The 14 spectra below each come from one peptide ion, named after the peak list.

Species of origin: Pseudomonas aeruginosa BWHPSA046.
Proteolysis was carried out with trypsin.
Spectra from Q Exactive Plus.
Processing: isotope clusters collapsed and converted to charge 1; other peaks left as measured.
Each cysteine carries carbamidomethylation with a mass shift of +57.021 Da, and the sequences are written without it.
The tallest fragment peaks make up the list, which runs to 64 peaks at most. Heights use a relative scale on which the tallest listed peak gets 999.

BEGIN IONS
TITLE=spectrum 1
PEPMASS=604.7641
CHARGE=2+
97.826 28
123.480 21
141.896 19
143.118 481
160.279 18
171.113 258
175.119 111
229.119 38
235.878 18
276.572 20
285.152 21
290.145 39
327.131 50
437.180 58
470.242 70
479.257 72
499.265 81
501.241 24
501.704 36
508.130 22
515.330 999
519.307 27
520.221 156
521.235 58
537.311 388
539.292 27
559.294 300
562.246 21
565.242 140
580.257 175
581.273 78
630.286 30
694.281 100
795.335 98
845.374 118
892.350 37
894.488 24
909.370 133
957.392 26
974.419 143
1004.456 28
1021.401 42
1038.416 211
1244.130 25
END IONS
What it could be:
  AVENTEQM[Oxidation]DR (confidence 0.99)
Intensity explained: 42%
Ions assigned:
  175.119 y1 +R
  290.145 y2 +D
  437.180 y3 +M[Oxidation]
  565.242 y4 +Q
  694.281 y5 +E
  795.335 y6 +T
  909.370 y7 +N
  1038.416 y8 +E
  171.113 b2 +AV
  501.241 y4-CH4SO
  630.286 y5-CH4SO
  845.374 y7-CH4SO
  892.350 y7-NH3
  974.419 y8-CH4SO
  1021.401 y8-NH3
  143.118 a2

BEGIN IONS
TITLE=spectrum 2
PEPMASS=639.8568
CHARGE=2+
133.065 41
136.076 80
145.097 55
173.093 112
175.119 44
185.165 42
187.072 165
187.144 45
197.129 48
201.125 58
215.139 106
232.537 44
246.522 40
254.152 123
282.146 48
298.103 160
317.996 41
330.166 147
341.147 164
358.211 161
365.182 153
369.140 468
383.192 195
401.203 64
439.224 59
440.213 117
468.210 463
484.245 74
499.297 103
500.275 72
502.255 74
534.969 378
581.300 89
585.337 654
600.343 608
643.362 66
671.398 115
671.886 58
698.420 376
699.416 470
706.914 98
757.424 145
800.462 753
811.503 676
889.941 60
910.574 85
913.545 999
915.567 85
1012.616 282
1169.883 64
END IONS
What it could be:
  [Gln->pyro-Glu]-QADAVLLGAVGGPK (confidence 0.90)
Intensity explained: 35%
Protein match: 3-isopropylmalate dehydrogenase (leuB, Q51375)
Ions assigned:
  358.211 y4
  585.337 y7 +GAV
  698.420 y8 +L
  811.503 y9 +L
  910.574 y10 +V
  298.103 b3 +[Gln->pyro-Glu]-QAD
  369.140 b4 +A
  468.210 b5 +V
  581.300 b6 +L
  341.147 a4
  440.213 a5

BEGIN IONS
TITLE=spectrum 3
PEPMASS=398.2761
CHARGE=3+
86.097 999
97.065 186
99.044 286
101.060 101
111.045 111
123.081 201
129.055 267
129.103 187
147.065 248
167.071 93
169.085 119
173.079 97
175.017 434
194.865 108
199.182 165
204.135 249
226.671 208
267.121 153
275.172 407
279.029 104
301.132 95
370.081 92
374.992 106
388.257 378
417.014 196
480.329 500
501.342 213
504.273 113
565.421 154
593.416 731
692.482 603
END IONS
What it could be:
  LRPLLVLLAGK (confidence 0.99)
Intensity explained: 56%
Ions assigned:
  204.135 y2 +GK
  275.172 y3 +A
  388.257 y4 +L
  501.342 y5 +L
  480.329 b4
  593.416 b5 +L
  692.482 b6 +V
  129.103 y1-H2O
  565.421 a5
  86.097 L/I immonium

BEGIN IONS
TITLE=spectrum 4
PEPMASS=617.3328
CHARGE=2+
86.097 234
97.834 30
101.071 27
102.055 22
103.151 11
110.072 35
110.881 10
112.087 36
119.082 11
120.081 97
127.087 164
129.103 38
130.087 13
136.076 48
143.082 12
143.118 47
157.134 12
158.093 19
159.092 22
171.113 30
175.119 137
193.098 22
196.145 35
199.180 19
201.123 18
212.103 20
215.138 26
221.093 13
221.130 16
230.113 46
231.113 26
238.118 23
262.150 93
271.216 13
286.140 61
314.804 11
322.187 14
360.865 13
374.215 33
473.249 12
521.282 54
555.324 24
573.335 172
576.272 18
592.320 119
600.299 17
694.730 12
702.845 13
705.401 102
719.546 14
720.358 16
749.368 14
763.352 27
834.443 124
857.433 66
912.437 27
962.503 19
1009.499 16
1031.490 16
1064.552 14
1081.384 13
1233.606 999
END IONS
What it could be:
  GLTQELAFGAAR (confidence 0.99)
Intensity explained: 32%
Protein match: Ribosomal RNA small subunit methyltransferase B (rsmB, Q9I7A9)
Ions assigned:
  175.119 y1 +R
  374.215 y4 +GAA
  521.282 y5 +F
  592.320 y6 +A
  705.401 y7 +L
  834.443 y8 +E
  962.503 y9 +Q
  171.113 b2 +GL
  158.093 y1-NH3
  143.118 a2
  86.097 L/I immonium
  101.071 Q immonium
  102.055 E immonium
  112.087 R-NH3 immonium
  120.081 F immonium

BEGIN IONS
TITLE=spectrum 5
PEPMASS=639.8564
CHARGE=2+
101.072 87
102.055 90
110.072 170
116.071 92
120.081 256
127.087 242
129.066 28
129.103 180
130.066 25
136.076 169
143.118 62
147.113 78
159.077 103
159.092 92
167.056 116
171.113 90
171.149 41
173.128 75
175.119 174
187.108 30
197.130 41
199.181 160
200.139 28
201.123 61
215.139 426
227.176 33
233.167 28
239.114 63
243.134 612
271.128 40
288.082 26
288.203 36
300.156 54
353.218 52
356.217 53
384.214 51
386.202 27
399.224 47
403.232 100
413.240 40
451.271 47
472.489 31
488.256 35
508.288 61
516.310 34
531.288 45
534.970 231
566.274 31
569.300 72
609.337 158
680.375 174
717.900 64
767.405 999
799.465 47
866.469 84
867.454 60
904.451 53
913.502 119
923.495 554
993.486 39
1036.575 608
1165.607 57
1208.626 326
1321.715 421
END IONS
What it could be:
  IELGVSATGYLR (confidence 0.99)
Intensity explained: 55%
Ions assigned:
  175.119 y1 +R
  288.203 y2 +L
  451.271 y3 +Y
  508.288 y4 +G
  609.337 y5 +T
  680.375 y6 +A
  767.405 y7 +S
  866.469 y8 +V
  923.495 y9 +G
  1036.575 y10 +L
  1165.607 y11 +E
  243.134 b2 +IE
  356.217 b3 +L
  413.240 b4 +G
  215.139 a2
  143.118 LG-CO internal
  159.077 SA internal
  171.113 LG internal
  187.108 VS internal
  300.156 ELG internal
  399.224 ELGV internal
  102.055 E immonium
  136.076 Y immonium

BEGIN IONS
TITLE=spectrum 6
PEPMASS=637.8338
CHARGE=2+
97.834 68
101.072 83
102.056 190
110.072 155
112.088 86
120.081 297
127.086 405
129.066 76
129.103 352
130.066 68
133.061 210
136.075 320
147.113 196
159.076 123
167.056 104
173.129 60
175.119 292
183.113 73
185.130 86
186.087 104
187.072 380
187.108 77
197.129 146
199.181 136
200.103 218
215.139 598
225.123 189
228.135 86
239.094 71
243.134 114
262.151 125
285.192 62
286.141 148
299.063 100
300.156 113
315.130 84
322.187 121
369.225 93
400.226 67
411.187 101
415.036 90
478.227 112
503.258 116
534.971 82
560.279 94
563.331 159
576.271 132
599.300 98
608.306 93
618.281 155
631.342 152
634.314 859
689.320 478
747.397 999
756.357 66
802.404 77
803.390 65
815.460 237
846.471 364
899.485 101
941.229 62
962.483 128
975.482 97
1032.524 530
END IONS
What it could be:
  EIGEVLGVSESR (confidence 0.99)
Intensity explained: 41%
Protein match: RNA polymerase sigma factor FliA (fliA, P29248)
Ions assigned:
  175.119 y1 +R
  262.151 y2 +S
  478.227 y4 +SE
  634.314 y6 +GV
  747.397 y7 +L
  846.471 y8 +V
  1032.524 y10 +GE
  243.134 b2 +EI
  300.156 b3 +G
  225.123 b2-H2O
  411.187 b4-H2O
  102.056 a1
  215.139 a2
  286.141 GEV internal
  112.088 R-NH3 immonium

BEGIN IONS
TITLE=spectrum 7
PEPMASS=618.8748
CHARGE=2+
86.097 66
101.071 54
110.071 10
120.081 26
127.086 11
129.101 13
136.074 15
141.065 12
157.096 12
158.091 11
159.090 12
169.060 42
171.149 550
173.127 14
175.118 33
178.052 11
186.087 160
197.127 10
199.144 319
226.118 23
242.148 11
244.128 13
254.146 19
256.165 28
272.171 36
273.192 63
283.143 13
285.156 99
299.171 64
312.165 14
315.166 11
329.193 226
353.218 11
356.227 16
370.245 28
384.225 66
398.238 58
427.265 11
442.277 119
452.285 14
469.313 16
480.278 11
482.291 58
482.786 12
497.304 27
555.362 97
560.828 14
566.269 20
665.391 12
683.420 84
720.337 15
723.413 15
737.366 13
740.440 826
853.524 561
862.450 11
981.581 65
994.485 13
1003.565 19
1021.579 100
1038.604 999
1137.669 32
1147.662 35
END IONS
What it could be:
  VVGQLGQILGPR (confidence 0.99)
Intensity explained: 90%
Protein match: Large ribosomal subunit protein uL1 (rplA, Q9HWC6)
Ions assigned:
  175.118 y1 +R
  272.171 y2 +P
  329.193 y3 +G
  442.277 y4 +L
  555.362 y5 +I
  683.420 y6 +Q
  740.440 y7 +G
  853.524 y8 +L
  427.265 y8(2+)
  981.581 y9 +Q
  1038.604 y10 +G
  1137.669 y11 +V
  199.144 b2 +VV
  256.165 b3 +G
  384.225 b4 +Q
  497.304 b5 +L
  158.091 y1-NH3
  312.165 y3-NH3
  723.413 y7-NH3
  482.786 y9-NH3(2+)
  1021.579 y10-NH3
  560.828 y11-NH3(2+)
  480.278 b5-NH3
  171.149 a2
  356.227 a4
  469.313 a5
  129.101 VG-CO internal
  157.096 VG internal
  186.087 GQ internal
  242.148 QL internal
  285.156 VGQ internal
  299.171 GQL internal
  398.238 VGQL internal
  86.097 L/I immonium
  101.071 Q immonium

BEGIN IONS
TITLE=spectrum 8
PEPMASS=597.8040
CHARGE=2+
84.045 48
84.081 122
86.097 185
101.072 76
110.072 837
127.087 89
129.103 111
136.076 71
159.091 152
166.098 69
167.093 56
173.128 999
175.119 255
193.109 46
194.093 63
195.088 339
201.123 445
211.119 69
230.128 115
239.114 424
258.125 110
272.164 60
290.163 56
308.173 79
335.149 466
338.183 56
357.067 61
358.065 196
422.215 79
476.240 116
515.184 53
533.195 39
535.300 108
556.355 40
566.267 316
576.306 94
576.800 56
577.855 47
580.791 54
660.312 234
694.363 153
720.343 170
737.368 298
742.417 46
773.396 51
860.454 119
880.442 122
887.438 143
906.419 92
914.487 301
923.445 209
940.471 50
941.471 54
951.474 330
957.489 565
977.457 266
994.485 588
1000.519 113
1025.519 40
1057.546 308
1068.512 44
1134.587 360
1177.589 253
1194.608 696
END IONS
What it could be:
  HGINLPLDCR (confidence 0.99)
Intensity explained: 34%
Ions assigned:
  175.119 y1 +R
  335.149 y2 +C
  660.312 y5 +PLD
  773.396 y6 +L
  887.438 y7 +N
  1000.519 y8 +I
  1057.546 y9 +G
  195.088 b2 +HG
  308.173 b3 +I
  422.215 b4 +N
  535.300 b5 +L
  860.454 b8 +PLD
  290.163 b3-H2O
  167.093 a2
  1194.608 p
  86.097 L/I immonium
  110.072 H immonium

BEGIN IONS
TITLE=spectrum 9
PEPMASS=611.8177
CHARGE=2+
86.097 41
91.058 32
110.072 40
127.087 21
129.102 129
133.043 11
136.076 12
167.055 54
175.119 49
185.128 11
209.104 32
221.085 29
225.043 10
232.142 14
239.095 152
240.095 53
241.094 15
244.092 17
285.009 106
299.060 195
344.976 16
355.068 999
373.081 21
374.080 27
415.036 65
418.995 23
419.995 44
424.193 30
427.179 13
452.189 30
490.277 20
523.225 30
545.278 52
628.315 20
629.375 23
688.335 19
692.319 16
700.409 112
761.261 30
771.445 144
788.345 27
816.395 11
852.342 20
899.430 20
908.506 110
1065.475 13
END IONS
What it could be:
  GGEAHAAALAAQR (confidence 0.99)
Intensity explained: 22%
Protein match: Glutamate--cysteine ligase (gshA, Q9HTY6)
Ions assigned:
  175.119 y1 +R
  629.375 y6
  700.409 y7 +A
  771.445 y8 +A
  908.506 y9 +H
  490.277 y10(2+) +A
  244.092 b3 +GGE
  452.189 b5 +AH
  523.225 b6 +A
  424.193 a5
  86.097 L/I immonium
  110.072 H immonium

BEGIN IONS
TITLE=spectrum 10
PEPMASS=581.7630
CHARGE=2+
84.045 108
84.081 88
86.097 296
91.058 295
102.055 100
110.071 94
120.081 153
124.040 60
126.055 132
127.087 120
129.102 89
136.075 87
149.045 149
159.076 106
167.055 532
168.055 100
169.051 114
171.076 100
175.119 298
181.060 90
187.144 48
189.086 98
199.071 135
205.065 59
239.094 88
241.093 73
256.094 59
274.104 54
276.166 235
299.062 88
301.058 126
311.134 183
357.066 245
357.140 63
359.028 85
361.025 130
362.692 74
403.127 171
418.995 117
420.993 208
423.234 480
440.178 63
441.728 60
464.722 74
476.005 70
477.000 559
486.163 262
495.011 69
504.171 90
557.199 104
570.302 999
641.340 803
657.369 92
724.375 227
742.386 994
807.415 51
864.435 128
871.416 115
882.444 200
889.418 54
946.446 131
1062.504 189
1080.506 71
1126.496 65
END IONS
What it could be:
  ESGM[Oxidation]TAFFTR (confidence 0.99)
Intensity explained: 51%
Protein match: Serine/threonine transporter SstT (sstT, Q9I273)
Ions assigned:
  175.119 y1 +R
  276.166 y2 +T
  423.234 y3 +F
  570.302 y4 +F
  641.340 y5 +A
  742.386 y6 +T
  889.418 y7 +M[Oxidation]
  946.446 y8 +G
  274.104 b3 +ESG
  724.375 y6-H2O
  362.692 y6-H2O(2+)
  871.416 y7-H2O
  882.444 y8-CH4SO
  464.722 y8-H2O(2+)
  199.071 b2-H2O
  256.094 b3-H2O
  357.140 b4-CH4SO
  403.127 b4-H2O
  504.171 b5-H2O
  102.055 a1
  189.086 a2
  205.065 GM[Oxidation] internal
  84.045 E-H2O immonium
  120.081 F immonium

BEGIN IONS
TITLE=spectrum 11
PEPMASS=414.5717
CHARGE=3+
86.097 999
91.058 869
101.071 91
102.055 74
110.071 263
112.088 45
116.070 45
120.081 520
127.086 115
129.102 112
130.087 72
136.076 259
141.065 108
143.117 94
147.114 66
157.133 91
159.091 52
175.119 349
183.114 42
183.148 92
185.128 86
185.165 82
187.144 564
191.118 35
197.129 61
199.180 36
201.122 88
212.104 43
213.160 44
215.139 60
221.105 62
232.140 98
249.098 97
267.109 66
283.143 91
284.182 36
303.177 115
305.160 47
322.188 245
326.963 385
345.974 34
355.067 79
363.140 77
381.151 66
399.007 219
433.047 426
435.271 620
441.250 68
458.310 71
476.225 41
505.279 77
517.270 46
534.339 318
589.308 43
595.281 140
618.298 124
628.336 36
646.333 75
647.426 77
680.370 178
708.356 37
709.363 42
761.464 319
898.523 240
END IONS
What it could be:
  TLEHNLVLFR (confidence 0.99)
Intensity explained: 54%
Ions assigned:
  175.119 y1 +R
  322.188 y2 +F
  435.271 y3 +L
  534.339 y4 +V
  647.426 y5 +L
  761.464 y6 +N
  898.523 y7 +H
  215.139 b2 +TL
  595.281 b5 +EHN
  305.160 y2-NH3
  441.250 y7-NH3(2+)
  505.279 y8-H2O(2+)
  197.129 b2-H2O
  187.144 a2
  185.165 LV-CO internal
  213.160 LV internal
  249.098 EH-H2O internal
  267.109 EH internal
  363.140 EHN-H2O internal
  381.151 EHN internal
  86.097 L/I immonium
  102.055 E immonium
  110.071 H immonium
  112.088 R-NH3 immonium
  120.081 F immonium

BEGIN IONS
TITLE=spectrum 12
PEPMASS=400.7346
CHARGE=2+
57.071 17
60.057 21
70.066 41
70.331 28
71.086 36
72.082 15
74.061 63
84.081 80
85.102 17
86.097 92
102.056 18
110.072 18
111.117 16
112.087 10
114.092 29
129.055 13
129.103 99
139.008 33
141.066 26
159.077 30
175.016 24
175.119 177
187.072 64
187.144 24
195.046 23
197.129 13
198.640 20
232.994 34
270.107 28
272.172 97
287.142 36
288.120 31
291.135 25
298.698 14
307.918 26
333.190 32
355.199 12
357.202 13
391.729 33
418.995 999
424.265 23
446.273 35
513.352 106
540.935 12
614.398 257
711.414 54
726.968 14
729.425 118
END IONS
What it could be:
  ADTLKPR (confidence 0.95)
Intensity explained: 43%
Ions assigned:
  175.119 y1 +R
  272.172 y2 +P
  513.352 y4 +LK
  614.398 y5 +T
  729.425 y6 +D
  187.072 b2 +AD
  288.120 b3 +T
  298.698 y5-H2O(2+)
  711.414 y6-H2O
  270.107 b3-H2O
  159.077 a2
  391.729 p-H2O(2+)
  70.066 P immonium
  74.061 T immonium
  84.081 K-NH3 immonium
  86.097 L/I immonium
  112.087 R-NH3 immonium

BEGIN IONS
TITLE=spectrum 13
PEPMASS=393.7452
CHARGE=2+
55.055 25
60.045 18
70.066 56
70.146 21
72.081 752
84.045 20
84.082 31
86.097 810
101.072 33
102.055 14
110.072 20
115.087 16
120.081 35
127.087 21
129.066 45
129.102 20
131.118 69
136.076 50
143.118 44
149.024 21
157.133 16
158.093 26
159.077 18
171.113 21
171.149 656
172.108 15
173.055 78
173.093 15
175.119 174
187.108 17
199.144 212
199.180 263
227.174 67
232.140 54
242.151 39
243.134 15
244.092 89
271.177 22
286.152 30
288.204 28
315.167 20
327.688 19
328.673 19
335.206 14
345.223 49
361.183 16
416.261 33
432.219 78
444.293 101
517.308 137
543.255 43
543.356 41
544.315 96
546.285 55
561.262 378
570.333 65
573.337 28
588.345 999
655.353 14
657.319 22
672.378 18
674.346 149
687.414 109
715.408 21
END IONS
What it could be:
  VVATLQR (confidence 0.95)
Intensity explained: 64%
Ions assigned:
  175.119 y1 +R
  416.261 y3 +LQ
  517.308 y4 +T
  588.345 y5 +A
  687.414 y6 +V
  199.144 b2 +VV
  158.093 y1-NH3
  286.152 y2-NH3
  570.333 y5-H2O
  335.206 y6-H2O(2+)
  171.149 a2
  143.118 VA-CO internal
  171.113 VA internal
  173.093 AT internal
  242.151 LQ internal
  72.081 V immonium
  84.045 Q-NH3 immonium
  86.097 L/I immonium
  101.072 Q immonium

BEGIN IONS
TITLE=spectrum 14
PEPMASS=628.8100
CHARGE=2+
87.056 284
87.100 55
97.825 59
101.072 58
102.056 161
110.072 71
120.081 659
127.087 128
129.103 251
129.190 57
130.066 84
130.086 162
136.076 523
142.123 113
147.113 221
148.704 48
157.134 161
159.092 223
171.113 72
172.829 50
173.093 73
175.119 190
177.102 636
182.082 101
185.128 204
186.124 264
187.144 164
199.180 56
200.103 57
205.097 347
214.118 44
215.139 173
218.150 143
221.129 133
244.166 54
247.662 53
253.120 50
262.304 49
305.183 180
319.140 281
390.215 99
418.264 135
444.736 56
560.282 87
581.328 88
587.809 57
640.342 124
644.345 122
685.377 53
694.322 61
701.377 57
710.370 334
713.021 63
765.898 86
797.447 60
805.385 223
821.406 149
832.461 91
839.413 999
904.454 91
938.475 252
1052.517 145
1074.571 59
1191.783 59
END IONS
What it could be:
  GFNVEEYLSAK (confidence 0.99)
Intensity explained: 61%
Ions assigned:
  147.113 y1 +K
  218.150 y2 +A
  305.183 y3 +S
  418.264 y4 +L
  581.328 y5 +Y
  710.370 y6 +E
  839.413 y7 +E
  938.475 y8 +V
  1052.517 y9 +N
  205.097 b2 +GF
  319.140 b3 +N
  129.103 y1-H2O
  130.086 y1-NH3
  821.406 y7-H2O
  177.102 a2
  186.124 NV-CO internal
  214.118 NV internal
  87.056 N immonium
  102.056 E immonium
  120.081 F immonium
  136.076 Y immonium